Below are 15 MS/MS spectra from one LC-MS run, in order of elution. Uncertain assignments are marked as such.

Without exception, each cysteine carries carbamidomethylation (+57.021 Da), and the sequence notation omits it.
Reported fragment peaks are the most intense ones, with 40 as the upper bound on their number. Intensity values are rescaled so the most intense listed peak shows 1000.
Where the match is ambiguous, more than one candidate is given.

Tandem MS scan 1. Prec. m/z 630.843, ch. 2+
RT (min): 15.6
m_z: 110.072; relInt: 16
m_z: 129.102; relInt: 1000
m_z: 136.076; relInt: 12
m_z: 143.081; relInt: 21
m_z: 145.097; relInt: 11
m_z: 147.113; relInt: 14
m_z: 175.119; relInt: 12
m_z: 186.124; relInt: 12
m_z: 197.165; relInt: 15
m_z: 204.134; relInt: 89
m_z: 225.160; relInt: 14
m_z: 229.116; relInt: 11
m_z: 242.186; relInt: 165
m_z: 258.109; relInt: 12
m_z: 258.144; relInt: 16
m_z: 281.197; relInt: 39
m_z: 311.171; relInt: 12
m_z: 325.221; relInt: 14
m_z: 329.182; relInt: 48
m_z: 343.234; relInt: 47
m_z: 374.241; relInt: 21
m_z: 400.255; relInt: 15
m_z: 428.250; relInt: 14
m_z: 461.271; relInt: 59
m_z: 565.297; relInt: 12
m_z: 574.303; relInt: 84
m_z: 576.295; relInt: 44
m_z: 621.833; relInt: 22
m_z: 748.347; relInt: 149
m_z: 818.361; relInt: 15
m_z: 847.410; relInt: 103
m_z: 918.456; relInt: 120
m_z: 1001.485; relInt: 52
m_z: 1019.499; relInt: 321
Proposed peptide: IKTAVGDDSGLGK
Estimated probability: 0.99
Monoisotopic mass: 1259.6721 Da
Protein's organism: Caulobacter vibrioides
Observed mass: 1259.671 Da
Labelled peaks: y1-H2O 129.102; y1 147.113; y2-H2O 186.124; y2 204.134; b2-NH3 225.160; b2 242.186; int(SGL) 258.144; b3-H2O 325.221; int(TAVG) 329.182; b3 343.234; y4 374.241; int(KTAV) 400.255; y5 461.271; y12-H2O(2+) 565.297; y12(2+) 574.303; y6 576.295; precursor-H2O(2+) 621.833; y8 748.347; y9 847.410; y10 918.456; y11-H2O 1001.485; y11 1019.499

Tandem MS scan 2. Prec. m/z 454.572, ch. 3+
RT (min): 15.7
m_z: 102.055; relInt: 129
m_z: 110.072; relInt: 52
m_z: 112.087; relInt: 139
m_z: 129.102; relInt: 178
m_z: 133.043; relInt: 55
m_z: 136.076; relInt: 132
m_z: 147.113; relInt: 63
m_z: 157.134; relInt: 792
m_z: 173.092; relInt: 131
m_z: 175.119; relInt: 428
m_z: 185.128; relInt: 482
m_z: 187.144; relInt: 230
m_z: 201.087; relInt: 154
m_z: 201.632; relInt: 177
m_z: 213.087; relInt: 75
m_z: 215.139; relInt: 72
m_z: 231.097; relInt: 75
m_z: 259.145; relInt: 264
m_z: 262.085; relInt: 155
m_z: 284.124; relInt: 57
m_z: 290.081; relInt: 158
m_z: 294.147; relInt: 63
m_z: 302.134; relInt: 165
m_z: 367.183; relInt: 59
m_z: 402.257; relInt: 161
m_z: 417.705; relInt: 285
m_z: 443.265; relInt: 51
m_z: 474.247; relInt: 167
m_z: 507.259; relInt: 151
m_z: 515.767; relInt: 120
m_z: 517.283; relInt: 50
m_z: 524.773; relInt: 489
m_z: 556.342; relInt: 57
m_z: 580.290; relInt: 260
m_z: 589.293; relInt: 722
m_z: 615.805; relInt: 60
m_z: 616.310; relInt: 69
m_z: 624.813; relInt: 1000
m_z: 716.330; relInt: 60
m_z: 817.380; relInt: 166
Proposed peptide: IAETLTTDDARR
Estimated probability: 0.99
Monoisotopic mass: 1360.6947 Da
Protein's organism: Caulobacter vibrioides
Observed mass: 1360.694 Da
Labelled peaks: imm. E 102.055; imm. R-NH3 112.087; a2 157.134; int(AE-CO) 173.092; y1 175.119; b2 185.128; int(TL-CO) 187.144; int(AE) 201.087; y3(2+) 201.632; int(ET-H2O) 213.087; int(TL) 215.139; int(ET) 231.097; y4(2+) 259.145; int(AET-H2O) 284.124; int(AET) 302.134; y6(2+) 367.183; y3 402.257; y7(2+) 417.705; y8(2+) 474.247; y9-H2O(2+) 515.767; y4 517.283; y9(2+) 524.773; y10-H2O(2+) 580.290; y10(2+) 589.293; y11-H2O(2+) 615.805; y11-H2O(2+) M+1 616.310; y11(2+) 624.813; y6-NH3 716.330; y7-NH3 817.380

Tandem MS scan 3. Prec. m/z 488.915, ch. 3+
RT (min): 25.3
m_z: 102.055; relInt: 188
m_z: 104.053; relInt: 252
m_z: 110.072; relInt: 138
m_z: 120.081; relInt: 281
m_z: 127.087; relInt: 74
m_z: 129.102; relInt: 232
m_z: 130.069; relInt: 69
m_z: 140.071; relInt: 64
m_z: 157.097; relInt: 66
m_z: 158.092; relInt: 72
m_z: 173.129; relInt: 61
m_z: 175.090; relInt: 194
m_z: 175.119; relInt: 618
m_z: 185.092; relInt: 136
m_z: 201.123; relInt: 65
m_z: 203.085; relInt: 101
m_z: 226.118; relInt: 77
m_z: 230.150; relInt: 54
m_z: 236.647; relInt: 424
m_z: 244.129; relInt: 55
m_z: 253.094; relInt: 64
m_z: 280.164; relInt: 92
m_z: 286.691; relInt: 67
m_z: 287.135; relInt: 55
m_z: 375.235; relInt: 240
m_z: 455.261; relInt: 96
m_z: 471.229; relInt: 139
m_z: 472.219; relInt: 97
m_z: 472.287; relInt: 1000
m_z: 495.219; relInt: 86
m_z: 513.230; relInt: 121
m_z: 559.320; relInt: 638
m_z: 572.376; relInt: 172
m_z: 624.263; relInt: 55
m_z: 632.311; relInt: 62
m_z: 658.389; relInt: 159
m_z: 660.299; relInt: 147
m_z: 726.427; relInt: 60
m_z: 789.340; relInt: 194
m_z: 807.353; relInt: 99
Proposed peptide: ETDKGFEVSPSIR
Estimated probability: 0.90
Monoisotopic mass: 1463.7256 Da
Protein's organism: Caulobacter vibrioides
Observed mass: 1463.723 Da
Labelled peaks: a1 102.055; imm. F 120.081; int(SP-CO) 157.097; y1-NH3 158.092; int(SI-CO) 173.129; y1 175.119; int(SP) 185.092; int(SI) 201.123; y4(2+) 236.647; int(DK) 244.129; y5(2+) 280.164; y3 375.235; y4-NH3 455.261; y4 472.287; b5-H2O 513.230; y5 559.320; y6 658.389; b6-H2O 660.299; b7-H2O 789.340; b7 807.353

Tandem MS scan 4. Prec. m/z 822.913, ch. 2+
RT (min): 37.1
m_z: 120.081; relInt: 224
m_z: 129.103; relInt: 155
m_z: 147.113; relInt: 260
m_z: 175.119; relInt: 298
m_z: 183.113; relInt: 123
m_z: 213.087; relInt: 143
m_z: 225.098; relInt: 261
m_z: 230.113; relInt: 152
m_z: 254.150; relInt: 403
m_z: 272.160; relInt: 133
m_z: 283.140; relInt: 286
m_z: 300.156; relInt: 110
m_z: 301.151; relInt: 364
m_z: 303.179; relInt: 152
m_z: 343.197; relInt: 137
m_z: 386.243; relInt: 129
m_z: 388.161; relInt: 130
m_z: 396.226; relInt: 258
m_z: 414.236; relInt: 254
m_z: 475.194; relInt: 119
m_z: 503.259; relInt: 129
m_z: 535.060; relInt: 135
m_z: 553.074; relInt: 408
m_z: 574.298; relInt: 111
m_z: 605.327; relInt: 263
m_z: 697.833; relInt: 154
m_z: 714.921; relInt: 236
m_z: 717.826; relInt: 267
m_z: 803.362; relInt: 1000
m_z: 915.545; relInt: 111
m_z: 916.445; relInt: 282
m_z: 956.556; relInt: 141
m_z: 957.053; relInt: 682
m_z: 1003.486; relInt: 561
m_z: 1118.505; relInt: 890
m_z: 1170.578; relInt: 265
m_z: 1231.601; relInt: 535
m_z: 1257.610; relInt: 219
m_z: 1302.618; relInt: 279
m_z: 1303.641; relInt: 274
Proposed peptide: LSAAALDSIGNEAEQR
Estimated probability: 0.99
Monoisotopic mass: 1643.8115 Da
Protein's organism: Caulobacter vibrioides
Observed mass: 1643.811 Da
Labelled peaks: y1 175.119; b2-H2O 183.113; int(SAA) 230.113; b3-H2O 254.150; b3 272.160; int(ALD) 300.156; int(SAAA) 301.151; y2 303.179; b4 343.197; a5 386.243; b5-H2O 396.226; b5 414.236; y4 503.259; y7 803.362; y8 916.445; y9 1003.486; y10 1118.505; y11 1231.601; y12 1302.618

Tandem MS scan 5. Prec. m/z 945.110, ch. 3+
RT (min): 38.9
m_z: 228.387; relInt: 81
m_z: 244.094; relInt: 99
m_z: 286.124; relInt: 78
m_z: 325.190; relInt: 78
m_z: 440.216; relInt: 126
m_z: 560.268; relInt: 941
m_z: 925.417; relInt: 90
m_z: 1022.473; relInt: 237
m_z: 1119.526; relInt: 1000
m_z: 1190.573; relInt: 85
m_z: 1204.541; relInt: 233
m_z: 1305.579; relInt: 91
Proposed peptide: AMTAAGLKDDETPVQDAPPMTMATGASR
Estimated probability: 0.60
Observed mass: 2832.308 Da
Labelled peaks: int(QD) 244.094; b3-H2O 286.124; int(PVQD) 440.216; y11(2+) 560.268; y9 925.417; y10 1022.473; y11 1119.526; y12 1190.573; b12 1204.541; y13 1305.579

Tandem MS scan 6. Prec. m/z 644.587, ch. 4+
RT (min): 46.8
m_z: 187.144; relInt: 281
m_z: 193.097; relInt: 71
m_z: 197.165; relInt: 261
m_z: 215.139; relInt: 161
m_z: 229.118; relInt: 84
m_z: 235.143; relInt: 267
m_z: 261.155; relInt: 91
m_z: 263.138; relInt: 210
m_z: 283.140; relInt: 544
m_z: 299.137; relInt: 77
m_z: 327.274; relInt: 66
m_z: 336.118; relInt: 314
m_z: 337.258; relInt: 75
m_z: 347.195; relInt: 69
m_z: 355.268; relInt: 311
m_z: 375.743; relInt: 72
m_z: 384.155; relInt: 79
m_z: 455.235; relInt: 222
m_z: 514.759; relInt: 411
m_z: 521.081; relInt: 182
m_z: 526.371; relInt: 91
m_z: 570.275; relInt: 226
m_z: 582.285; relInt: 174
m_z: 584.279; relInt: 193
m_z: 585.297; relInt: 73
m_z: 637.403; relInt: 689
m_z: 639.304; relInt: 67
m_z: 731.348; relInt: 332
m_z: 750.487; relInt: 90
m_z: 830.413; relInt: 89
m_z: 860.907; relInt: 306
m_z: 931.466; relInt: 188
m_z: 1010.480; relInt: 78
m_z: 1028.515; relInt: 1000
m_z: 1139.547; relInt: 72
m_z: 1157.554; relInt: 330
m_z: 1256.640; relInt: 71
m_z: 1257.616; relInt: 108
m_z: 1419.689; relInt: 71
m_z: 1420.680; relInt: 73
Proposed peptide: KILPGQLADGYYVEPTVFEGHNK
Estimated probability: 0.99
Monoisotopic mass: 2574.3118 Da
Protein's organism: Caulobacter vibrioides
Observed mass: 2574.319 Da
Labelled peaks: int(VE) 229.118; int(YV-CO) 235.143; y2 261.155; int(YV) 263.138; int(PGQ) 283.140; a3 327.274; int(DGY) 336.118; b3-H2O 337.258; b3 355.268; b7(2+) 375.743; int(GYY) 384.155; y4 455.235; y9(2+) 514.759; y10-H2O(2+) 570.275; int(PGQLAD) 582.285; y5 584.279; b6 637.403; y6 731.348; b7 750.487; y7 830.413; y8 931.466; y9 1028.515; y10-H2O 1139.547; y10 1157.554; y11 1256.640; y12 1419.689; y12 M+1 1420.680

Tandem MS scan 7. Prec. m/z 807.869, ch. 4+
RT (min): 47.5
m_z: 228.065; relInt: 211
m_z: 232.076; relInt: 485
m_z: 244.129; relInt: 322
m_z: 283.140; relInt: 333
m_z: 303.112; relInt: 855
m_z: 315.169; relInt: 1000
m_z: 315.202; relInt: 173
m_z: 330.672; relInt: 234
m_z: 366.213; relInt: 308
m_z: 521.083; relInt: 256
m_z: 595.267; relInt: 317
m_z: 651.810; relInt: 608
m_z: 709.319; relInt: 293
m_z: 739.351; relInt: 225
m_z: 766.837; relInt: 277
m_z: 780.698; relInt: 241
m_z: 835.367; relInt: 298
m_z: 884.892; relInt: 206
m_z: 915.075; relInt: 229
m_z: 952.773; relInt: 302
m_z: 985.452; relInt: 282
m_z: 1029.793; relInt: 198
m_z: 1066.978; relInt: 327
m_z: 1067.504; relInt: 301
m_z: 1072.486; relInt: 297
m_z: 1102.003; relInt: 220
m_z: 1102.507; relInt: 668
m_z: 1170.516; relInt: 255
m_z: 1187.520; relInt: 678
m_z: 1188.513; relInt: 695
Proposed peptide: AACALECIHAYSLVHDDLPAMDDDDVRR
Estimated probability: 0.90
Monoisotopic mass: 3227.4434 Da
Protein's organism: Caulobacter vibrioides
Observed mass: 3227.447 Da
Labelled peaks: b3 303.112; y5(2+) 330.672; y10(2+) 595.267; y11(2+) 651.810; y12(2+) 709.319; y13(2+) 766.837; y20(3+) 780.698; y14(2+) 835.367; y15(2+) 884.892; y19(2+) 1102.003; y20(2+) 1170.516

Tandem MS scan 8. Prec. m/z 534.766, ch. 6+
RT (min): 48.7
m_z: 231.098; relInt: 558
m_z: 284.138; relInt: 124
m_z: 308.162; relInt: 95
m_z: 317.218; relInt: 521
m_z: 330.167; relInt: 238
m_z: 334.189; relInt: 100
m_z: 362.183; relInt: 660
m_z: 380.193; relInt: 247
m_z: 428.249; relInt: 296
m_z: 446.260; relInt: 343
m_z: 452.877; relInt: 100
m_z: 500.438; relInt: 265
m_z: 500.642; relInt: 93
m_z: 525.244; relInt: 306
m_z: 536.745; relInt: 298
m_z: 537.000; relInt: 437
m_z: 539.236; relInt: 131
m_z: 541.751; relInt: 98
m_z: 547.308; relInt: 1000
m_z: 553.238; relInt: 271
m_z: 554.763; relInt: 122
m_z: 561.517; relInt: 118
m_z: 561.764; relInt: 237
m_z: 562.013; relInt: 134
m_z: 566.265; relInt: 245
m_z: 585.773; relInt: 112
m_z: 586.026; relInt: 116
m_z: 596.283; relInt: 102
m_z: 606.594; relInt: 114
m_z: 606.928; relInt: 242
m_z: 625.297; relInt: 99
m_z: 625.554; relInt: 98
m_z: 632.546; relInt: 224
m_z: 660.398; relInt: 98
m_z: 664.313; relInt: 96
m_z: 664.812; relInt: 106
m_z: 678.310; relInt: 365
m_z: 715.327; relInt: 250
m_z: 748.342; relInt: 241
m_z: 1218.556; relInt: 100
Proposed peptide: EIHYAEGAHDLHMESDAVRVPWLTEVAK
Estimated probability: 0.60
Observed mass: 3202.552 Da
Labelled peaks: int(TE) 231.098; int(PW) 284.138; y3 317.218; int(TEV) 330.167; b3-H2O 362.183; b3 380.193; y4-H2O 428.249; y4 446.260; b4-H2O 525.244; y5 547.308; b10-H2O(2+) 553.238; b5-H2O 596.283; y6 660.398; b12-H2O(2+) 678.310; b11-H2O 1218.556

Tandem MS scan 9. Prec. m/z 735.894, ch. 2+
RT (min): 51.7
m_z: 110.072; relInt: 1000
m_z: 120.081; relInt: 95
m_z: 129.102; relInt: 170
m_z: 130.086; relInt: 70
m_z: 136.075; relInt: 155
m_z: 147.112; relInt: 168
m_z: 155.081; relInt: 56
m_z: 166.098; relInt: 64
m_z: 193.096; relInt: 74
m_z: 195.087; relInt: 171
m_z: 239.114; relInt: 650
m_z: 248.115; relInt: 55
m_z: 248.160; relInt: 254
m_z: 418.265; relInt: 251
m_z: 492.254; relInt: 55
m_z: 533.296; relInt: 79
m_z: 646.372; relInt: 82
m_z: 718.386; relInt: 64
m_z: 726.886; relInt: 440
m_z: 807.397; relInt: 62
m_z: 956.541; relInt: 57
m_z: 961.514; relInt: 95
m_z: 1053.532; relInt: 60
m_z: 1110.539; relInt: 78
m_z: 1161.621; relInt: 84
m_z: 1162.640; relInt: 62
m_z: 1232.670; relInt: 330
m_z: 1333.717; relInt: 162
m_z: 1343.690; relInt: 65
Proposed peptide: HTASLESVLDGLTK
Estimated probability: 0.99
Monoisotopic mass: 1469.7726 Da
Protein's organism: Caulobacter vibrioides
Observed mass: 1469.773 Da
Labelled peaks: imm. H 110.072; y1-H2O 129.102; y1-NH3 130.086; y1 147.112; b2 239.114; y2 248.160; y4 418.265; b5-H2O 492.254; y5 533.296; y6 646.372; precursor-H2O(2+) 726.886; b8-H2O 807.397; y9 961.514; b10 1053.532; b11 1110.539; y11 1161.621; y12 1232.670; y13 1333.717

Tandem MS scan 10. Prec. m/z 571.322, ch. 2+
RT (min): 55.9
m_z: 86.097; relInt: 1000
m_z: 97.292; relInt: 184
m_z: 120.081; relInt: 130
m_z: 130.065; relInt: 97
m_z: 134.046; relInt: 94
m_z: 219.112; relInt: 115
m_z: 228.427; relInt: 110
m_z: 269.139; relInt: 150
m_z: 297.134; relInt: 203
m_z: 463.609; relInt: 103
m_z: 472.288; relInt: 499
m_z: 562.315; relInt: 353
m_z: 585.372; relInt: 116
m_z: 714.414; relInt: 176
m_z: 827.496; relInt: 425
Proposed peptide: QWLELPLSR
Estimated probability: 0.99
Monoisotopic mass: 1140.6291 Da
Protein's organism: Caulobacter vibrioides
Observed mass: 1140.629 Da
Labelled peaks: imm. L/I 86.097; b2-H2O 297.134; y4 472.288; precursor-H2O(2+) 562.315; y5 585.372; y6 714.414; y7 827.496

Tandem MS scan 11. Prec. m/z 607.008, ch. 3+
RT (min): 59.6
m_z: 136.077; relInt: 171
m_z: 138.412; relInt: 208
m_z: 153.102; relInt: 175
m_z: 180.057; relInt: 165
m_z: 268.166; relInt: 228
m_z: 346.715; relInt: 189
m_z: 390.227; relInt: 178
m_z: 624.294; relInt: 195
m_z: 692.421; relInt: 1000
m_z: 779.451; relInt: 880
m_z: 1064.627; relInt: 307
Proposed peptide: QALEEAIATLSPIAHVR
Estimated probability: 0.60
Observed mass: 1818.002 Da
Labelled peaks: y6(2+) 346.715; y7(2+) 390.227; b6-H2O 624.294; y6 692.421; y7 779.451; y10 1064.627

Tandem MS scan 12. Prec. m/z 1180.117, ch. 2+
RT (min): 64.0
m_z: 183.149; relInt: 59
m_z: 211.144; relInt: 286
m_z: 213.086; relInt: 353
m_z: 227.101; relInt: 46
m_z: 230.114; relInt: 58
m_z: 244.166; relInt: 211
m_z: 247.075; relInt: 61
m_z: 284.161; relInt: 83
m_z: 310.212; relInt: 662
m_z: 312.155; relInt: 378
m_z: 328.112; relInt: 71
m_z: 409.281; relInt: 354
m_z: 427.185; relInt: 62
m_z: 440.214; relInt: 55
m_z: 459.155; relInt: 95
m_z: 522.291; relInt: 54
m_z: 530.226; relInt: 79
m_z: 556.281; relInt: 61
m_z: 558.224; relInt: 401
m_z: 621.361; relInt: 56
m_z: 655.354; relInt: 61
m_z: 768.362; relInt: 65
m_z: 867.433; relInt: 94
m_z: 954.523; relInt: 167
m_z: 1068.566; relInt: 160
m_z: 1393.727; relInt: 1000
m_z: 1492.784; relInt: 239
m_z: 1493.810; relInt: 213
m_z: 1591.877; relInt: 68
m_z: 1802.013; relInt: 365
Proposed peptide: MDPDVPLVVPEVNPEAVNSIPK
Estimated probability: 0.90
Monoisotopic mass: 2358.2141 Da
Protein's organism: Caulobacter vibrioides
Observed mass: 2358.219 Da
Labelled peaks: int(PL-CO) 183.149; int(PL) 211.144; int(DP) 213.086; y2 244.166; b2 247.075; int(VPL) 310.212; int(PDV) 312.155; int(DPD) 328.112; int(VPLV) 409.281; int(DPDV) 427.185; int(PEVN) 440.214; b4 459.155; int(PDVPL) 522.291; a5 530.226; b5 558.224; int(PDVPLV) 621.361; b7 768.362; b8 867.433; y9 954.523; y10 1068.566; y13 1393.727; y14 1492.784; y15 1591.877; y17 1802.013

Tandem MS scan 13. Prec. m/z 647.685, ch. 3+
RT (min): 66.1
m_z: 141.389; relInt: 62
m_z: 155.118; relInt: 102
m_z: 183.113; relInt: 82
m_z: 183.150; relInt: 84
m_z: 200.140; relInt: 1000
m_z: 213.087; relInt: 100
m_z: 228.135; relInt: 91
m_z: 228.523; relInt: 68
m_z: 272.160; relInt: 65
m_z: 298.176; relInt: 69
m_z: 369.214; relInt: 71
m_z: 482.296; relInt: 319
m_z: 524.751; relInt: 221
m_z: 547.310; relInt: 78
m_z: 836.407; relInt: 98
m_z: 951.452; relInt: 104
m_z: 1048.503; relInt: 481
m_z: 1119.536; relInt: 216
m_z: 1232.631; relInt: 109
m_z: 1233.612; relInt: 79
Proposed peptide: NIPLSALIAPDGTMLSAEK
Estimated probability: 0.90
Monoisotopic mass: 1940.0289 Da
Protein's organism: Caulobacter vibrioides
Observed mass: 1940.033 Da
Labelled peaks: a2 200.140; int(PD) 213.087; b2 228.135; int(LSA) 272.160; int(PLS) 298.176; int(PLSA) 369.214; int(PLSAL) 482.296; y10(2+) 524.751; y5 547.310; y8 836.407; y9 951.452; y10 1048.503; y11 1119.536; y12 1232.631

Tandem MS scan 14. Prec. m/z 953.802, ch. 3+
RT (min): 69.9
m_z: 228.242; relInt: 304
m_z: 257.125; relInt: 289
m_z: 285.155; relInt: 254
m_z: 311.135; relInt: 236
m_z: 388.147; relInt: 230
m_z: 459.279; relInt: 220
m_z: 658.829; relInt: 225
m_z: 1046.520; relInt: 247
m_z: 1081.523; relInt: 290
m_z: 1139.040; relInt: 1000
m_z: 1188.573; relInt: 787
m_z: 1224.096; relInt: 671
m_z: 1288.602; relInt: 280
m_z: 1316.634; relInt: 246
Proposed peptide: GVQQAVDAVNGEIFDALSGVDAEDQRR
Estimated probability: 0.90
Monoisotopic mass: 2858.3795 Da
Protein's organism: Caulobacter vibrioides
Observed mass: 2858.384 Da
Labelled peaks: int(QQ) 257.125; b3 285.155; y3 459.279; y12(2+) 658.829; y20(2+) 1081.523; y21(2+) 1139.040; y22(2+) 1188.573; y23(2+) 1224.096

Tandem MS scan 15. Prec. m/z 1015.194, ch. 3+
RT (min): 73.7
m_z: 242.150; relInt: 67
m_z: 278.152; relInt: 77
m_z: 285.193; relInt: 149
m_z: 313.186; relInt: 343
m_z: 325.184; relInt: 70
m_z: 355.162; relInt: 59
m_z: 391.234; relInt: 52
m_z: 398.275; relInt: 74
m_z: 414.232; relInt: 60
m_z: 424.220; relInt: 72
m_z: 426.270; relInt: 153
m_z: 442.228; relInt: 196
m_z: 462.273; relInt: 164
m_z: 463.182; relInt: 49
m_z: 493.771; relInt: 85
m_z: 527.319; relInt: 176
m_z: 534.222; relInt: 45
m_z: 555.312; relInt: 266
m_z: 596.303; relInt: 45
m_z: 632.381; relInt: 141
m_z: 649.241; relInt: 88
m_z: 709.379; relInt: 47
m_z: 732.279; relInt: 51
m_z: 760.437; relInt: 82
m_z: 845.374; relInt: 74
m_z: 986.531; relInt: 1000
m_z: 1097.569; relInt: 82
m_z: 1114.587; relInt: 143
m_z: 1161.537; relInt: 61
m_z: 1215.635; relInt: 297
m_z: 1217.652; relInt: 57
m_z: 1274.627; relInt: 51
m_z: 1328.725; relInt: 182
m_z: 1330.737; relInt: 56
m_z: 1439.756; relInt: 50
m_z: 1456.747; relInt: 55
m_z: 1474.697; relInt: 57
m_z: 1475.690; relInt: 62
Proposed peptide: GAALLEPYSDADTLGLQLTQPEQGLALMK
Estimated probability: 0.90
Monoisotopic mass: 3042.5584 Da
Protein's organism: Caulobacter vibrioides
Observed mass: 3042.560 Da
Labelled peaks: int(LQ) 242.150; y2 278.152; a4 285.193; b4 313.186; int(QPE) 355.162; y3 391.234; a5 398.275; b5 426.270; y4 462.273; int(PYSD) 463.182; y9(2+) 493.771; a6 527.319; b6 555.312; int(PEQGLA) 596.303; y6 632.381; int(PYSDAD) 649.241; y7 760.437; y9 986.531; y10-NH3 1097.569; y10 1114.587; y11 1215.635; y12 1328.725; y13-NH3 1439.756; b15 1474.697; b15 M+1 1475.690

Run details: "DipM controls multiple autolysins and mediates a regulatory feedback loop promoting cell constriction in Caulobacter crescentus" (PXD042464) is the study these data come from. Sample origin: Caulobacter vibrioides. Experimental condition: strain: NA1000 derivative; material: cells; extract: anti-FLAG co-immunoprecipitation after formaldehyde crosslinking. enzyme=trypsin. Acquisition: HCD on Q Exactive Plus.